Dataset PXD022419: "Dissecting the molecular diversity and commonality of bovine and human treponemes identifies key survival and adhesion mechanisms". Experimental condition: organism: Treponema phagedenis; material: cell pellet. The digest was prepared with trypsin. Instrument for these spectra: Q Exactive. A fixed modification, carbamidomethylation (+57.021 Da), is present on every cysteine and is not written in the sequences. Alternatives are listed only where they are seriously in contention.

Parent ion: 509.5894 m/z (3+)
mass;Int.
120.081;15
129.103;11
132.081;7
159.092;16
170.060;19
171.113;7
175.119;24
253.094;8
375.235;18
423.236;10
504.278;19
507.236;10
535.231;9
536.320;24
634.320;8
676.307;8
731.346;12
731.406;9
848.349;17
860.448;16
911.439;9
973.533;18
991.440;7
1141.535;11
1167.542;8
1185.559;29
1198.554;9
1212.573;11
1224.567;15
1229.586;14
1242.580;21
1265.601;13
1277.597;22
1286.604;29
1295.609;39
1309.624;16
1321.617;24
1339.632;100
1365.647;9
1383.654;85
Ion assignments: {"175.119": "y1", "423.236": "y3", "536.320": "y4", "1229.586": "y11", "991.440": "b10", "507.236": "y9-H2O++", "120.081": "F immonium"}
Peptide: VPTPTGSVVDLTFR plus a calcium ion in place of two protons (+37.947 Da), site not determined
Match probability: 40%
Alternatives: other, probability 60%